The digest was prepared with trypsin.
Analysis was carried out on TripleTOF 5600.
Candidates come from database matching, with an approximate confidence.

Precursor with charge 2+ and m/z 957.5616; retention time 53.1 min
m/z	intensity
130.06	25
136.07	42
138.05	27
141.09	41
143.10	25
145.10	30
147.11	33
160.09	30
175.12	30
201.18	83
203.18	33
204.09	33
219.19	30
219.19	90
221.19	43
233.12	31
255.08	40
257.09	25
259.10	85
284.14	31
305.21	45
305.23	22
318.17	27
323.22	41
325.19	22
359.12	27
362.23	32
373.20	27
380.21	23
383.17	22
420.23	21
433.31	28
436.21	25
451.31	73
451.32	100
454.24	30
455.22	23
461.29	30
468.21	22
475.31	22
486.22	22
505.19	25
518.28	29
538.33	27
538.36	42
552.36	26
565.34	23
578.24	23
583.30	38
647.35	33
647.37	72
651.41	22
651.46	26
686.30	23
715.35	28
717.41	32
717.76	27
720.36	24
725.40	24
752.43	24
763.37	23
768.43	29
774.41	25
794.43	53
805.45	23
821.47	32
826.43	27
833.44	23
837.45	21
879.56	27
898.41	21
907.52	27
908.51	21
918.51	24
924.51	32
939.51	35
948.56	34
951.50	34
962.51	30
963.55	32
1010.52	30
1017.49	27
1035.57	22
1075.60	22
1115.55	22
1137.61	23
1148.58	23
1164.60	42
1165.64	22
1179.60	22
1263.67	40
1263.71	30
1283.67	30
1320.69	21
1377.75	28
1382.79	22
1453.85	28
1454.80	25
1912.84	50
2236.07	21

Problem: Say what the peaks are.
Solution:
mz,ion
451.32,y1+
538.36,y2+
879.56,y5+
1382.79,y9+
362.23,b1+
461.29,b2+
647.37,b4+
794.43,b5+
907.52,b6+
1035.57,b7+
1164.60,b8+
1263.67,b9+
768.43,y11-NH3++
433.31,a2+
948.56,prec-H2O++
305.21,intact tag

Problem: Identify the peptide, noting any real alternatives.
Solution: [iTRAQ8plex]-GVADFLQEVISK[iTRAQ8plex] [0.99]

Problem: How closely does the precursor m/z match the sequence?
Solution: The calculated m/z equals 957.5614; accordingly, the error equals +0.2 ppm.